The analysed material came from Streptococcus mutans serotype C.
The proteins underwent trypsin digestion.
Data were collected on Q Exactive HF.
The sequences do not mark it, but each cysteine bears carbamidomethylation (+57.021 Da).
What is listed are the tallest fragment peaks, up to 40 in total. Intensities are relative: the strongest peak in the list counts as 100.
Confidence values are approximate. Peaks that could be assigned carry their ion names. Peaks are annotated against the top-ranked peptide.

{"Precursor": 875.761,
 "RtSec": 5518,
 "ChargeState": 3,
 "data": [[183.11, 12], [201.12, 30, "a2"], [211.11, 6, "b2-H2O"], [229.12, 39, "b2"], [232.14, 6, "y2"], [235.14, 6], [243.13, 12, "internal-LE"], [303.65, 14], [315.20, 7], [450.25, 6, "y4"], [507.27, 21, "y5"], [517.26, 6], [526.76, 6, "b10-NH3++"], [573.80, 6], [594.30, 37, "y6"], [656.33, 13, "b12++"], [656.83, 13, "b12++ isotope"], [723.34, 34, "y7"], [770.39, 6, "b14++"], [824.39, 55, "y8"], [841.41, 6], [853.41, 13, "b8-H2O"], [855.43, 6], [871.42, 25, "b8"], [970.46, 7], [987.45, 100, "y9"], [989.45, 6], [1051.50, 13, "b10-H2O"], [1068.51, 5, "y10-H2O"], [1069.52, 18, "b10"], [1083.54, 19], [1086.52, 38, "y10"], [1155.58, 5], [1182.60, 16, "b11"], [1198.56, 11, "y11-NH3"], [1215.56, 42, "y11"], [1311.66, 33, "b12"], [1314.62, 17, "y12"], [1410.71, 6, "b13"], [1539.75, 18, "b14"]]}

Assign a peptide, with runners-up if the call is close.
EVLDSRGNPTLEVEVYTESGAFGR - 99%

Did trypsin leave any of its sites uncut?
1; cleavage was missed after R6.

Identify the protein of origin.
Enolase (eno, Q8DTS9), residues 11 to 34.

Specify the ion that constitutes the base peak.
The annotation at m/z 987.45 is y9, which stands for the last 9 residues (YTESGAFGR), charge 1+.

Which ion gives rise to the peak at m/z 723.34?
m/z 723.34 is labelled y7, which refers to the last 7 residues (ESGAFGR), charge 1+.